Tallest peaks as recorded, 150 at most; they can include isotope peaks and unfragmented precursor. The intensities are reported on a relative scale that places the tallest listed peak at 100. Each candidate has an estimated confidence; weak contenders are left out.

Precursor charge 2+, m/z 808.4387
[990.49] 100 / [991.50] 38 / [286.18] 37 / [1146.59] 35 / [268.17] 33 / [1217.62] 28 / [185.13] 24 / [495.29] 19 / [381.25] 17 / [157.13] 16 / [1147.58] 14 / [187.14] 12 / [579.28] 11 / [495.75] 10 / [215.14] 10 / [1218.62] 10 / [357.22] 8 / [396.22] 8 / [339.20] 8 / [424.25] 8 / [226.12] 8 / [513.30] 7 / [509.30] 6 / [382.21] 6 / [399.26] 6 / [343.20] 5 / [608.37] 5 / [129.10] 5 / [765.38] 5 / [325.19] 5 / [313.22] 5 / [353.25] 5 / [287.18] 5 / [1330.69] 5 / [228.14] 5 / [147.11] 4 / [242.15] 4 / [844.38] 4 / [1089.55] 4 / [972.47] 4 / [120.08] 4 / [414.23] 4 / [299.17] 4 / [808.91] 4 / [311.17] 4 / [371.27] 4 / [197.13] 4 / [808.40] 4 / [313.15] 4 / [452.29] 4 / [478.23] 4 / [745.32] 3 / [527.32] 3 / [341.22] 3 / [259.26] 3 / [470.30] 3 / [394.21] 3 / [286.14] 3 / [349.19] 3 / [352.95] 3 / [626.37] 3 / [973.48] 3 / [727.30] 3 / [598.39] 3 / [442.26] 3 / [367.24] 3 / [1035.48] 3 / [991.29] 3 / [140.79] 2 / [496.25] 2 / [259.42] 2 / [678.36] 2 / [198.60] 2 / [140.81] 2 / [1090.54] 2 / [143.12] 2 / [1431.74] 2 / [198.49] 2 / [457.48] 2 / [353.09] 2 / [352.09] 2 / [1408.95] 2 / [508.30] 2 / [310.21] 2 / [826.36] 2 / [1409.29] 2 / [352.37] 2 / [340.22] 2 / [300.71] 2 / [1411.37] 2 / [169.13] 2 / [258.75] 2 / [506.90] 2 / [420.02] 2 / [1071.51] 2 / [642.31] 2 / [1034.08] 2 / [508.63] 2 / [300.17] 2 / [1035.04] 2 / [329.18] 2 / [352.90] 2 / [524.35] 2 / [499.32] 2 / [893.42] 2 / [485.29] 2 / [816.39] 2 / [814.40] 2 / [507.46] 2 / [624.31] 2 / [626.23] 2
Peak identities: 990.49 -> y9 | 991.50 -> y9 iso1 | 286.18 -> b3 | 1146.59 -> y11 | 268.17 -> b3-H2O | 1217.62 -> y12 | 185.13 -> b2 | 381.25 -> b4-H2O | 157.13 -> a2 | 187.14 -> IT-CO internal | 579.28 -> y5 | 495.75 -> y9 2+ | 215.14 -> IT internal | 1218.62 -> y12 iso1 | 226.12 -> PQ internal | 509.30 -> b6-H2O | 382.21 -> GVPQ internal | 399.26 -> b4 | 343.20 -> TIAG internal | 608.37 -> b7-H2O | 129.10 -> y1-H2O | 765.38 -> y7 | 325.19 -> VPQ internal | 287.18 -> b3 iso1 | 1330.69 -> y13 | 228.14 -> AGV internal | 147.11 -> y1 | 242.15 -> IAG internal | 1089.55 -> y10 | 972.47 -> y9-H2O | 371.27 -> a4 | 197.13 -> VP internal | 313.15 -> PQS internal | 452.29 -> b5-H2O | 478.23 -> y4 | 527.32 -> b6 | 341.22 -> IAGV internal | 470.30 -> b5 | 349.19 -> y3 | 973.48 -> y9-H2O iso1 | 496.25 -> y9 2+ iso1 | 678.36 -> y6 | 1431.74 -> y14 | 169.13 -> VP-CO internal | 642.31 -> PQSVTE internal
Proposed peptide: AITIAGVPQSVTECVK
Confidence: 99%
Mods: none | Elemental formula: C70H122N18O23S | Explained intensity: 70% | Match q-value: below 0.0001 | Species: Homo sapiens | Neutral mass: 1614.863 Da | Order taken from the database: A1-I2, P8-Q9, C14-V15

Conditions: The sample was obtained from Homo sapiens. Sample details: strain: HEK293; material: cell lysate; extract: GFP-Trap affinity pull-down. Digestion of the proteins employed trypsin. Recorded with HCD fragmentation (instrument: Q Exactive HF-X).